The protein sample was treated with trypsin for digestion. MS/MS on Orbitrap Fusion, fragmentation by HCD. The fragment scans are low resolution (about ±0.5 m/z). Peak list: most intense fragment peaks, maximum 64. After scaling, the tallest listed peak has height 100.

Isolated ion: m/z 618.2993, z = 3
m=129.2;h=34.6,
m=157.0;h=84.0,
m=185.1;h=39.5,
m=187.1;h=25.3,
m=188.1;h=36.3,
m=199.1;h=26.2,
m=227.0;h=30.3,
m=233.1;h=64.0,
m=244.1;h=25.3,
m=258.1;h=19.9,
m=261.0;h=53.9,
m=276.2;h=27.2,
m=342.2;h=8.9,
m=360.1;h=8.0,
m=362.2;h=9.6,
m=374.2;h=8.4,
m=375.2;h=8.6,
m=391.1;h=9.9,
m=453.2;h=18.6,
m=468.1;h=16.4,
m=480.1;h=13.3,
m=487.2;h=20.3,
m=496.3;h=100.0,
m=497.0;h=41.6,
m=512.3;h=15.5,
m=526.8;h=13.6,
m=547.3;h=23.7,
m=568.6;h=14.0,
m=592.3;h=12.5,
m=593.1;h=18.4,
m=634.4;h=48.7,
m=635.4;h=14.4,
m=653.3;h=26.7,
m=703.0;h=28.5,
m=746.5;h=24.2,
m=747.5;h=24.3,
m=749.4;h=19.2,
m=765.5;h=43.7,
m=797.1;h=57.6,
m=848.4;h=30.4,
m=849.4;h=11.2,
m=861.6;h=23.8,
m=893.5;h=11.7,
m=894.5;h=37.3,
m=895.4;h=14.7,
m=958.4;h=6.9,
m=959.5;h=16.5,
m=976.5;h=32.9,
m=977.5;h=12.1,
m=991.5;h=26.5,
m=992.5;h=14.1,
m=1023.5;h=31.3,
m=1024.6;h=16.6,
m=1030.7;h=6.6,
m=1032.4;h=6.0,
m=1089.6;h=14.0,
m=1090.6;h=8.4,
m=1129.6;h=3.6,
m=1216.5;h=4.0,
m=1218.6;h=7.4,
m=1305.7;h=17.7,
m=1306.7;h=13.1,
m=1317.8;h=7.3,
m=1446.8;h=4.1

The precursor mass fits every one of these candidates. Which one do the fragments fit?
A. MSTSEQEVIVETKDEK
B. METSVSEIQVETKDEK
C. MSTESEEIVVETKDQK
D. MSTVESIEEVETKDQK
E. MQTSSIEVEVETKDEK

B fits best.

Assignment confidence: firm, 99%
Peaks accounted for: 233.1 a2+ | 797.1 y14++ | 261.0 b2+ | 129.2 y1-H2O+ | 976.5 y8+ | 848.4 y7+ | 703.0 y12++ | 276.2 y2+ | 653.3 y11++ | 746.5 y13++ | 861.6 y15++ | 258.1 y2-H2O+ | 749.4 y6+ | 1305.7 y11+ | 1089.6 y9+ | 1306.7 y11+ isotope | 977.5 y8+ isotope | 849.4 y7+ isotope | 391.1 y3+ | 362.2 b3+ | 375.2 y6++ | 1090.6 y9+ isotope | 374.2 y3-NH3+ | 1218.6 y10+ | 958.4 y8-H2O+ | 1216.5 b11-NH3+